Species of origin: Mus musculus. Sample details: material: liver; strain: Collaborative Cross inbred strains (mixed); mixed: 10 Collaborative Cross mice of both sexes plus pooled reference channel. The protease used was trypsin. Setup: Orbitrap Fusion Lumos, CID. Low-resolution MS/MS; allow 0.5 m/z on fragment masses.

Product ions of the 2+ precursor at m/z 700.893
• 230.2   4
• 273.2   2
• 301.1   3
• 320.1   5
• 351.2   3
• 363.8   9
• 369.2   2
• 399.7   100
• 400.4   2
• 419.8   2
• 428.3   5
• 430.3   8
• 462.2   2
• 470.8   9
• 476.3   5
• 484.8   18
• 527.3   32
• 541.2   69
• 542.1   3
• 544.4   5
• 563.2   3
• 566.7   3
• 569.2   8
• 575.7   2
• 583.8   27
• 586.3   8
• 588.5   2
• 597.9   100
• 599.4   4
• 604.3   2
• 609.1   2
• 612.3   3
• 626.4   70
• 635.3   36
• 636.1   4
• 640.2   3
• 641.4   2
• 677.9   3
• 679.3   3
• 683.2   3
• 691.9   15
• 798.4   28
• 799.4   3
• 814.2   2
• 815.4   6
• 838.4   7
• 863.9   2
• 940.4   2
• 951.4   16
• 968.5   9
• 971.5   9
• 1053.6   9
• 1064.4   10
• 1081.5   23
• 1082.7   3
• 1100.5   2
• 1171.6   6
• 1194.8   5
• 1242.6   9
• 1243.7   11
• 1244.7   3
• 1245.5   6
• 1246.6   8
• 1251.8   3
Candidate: (+229.16)-AERPDGLILGM
Probability correct: 0.99
Cleavages seen: 8 of 10 | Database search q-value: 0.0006 | Organism: Mus musculus | Neutral mass: 1399.771 Da | Order not fixed by the main ion series: P4-D5, G6-L7
Labelled peaks: 273.2 [a1], 301.1 [b1], 320.1 [y3], 399.7 [b5 2+], 430.3 [b2], 484.8 [b7 2+], 541.2 [b8 2+], 569.2 [b3-NH3], 586.3 [b3], 597.9 [b9 2+], 626.4 [b10 2+], 691.9 [parent-H2O 2+], 798.4 [b5], 799.4 [b5 isotope], 815.4 [y8], 838.4 [b6-NH3], 968.5 [b7], 971.5 [y9], 1053.6 [a8], 1081.5 [b8], 1100.5 [y10], 1194.8 [b9], 1251.8 [b10]